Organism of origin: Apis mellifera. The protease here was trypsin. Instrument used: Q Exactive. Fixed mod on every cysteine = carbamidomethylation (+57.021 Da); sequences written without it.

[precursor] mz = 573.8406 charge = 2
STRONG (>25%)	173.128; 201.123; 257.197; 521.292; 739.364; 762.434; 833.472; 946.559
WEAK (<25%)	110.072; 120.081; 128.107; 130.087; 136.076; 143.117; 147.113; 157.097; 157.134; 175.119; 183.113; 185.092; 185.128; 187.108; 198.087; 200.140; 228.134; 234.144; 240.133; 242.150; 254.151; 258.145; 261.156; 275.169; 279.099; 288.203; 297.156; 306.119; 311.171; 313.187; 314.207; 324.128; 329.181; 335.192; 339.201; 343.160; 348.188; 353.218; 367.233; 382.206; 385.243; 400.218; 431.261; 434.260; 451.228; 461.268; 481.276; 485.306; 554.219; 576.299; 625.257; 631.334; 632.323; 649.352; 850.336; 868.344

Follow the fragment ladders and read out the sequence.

Converting the precursor at m/z 573.8406 (2+) to neutral mass gives 1145.667 Da.

Stepping through the y ions from the C-terminus, beginning from water plus a proton (19.018):
y1 147.113: +128.095 = K
y2 234.144: +87.031 = S
y3 335.192: +101.048 = T
y4 434.260: +99.068 = V
y5 521.292: +87.032 = S
y6 649.352: +128.060 = Q
y7 762.434: +113.082 = L/I
y8 833.472: +71.038 = A
y9 946.559: +113.087 = L/I
Mass difference, last y ion to MH+: 200.11 = a gap, perhaps L/I + S, or T + V

The b-ion series, read from the N-terminus, with a start of 1.007 (one proton):
b2 201.123: +200.116 = a gap, perhaps L/I + S, or T + V
b3 314.207: +113.084 = L/I
b4 385.243: +71.036 = A

From these steps alone: [200.116 Da]LALQSVTSK. Read L as L or I.

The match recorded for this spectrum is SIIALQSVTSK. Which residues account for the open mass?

The gap of 200.116 is SI, calculated 200.116.
Its calculated mass is 1145.666 Da, and the precursor gives 1145.667.

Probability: 99%
Peak assignments: 173.128 is a2, 833.472 is y8, 201.123 is b2, 762.434 is y7, 946.559 is y9, 521.292 is y5, 335.192 is y3, 649.352 is y6, 185.128 is int. IA, 314.207 is b3, 147.113 is y1, 157.134 is int. IA-CO, 632.323 is y6-NH3, 385.243 is b4, 434.260 is y4, 242.150 is int. LQ, 234.144 is y2, 130.087 is y1-NH3, 631.334 is y6-H2O, 367.233 is b4-H2O, 311.171 is int. LQS-H2O, 187.108 is int. SV, 183.113 is b2-H2O, 329.181 is int. LQS, 400.218 is int. ALQS, 313.187 is int. ALQ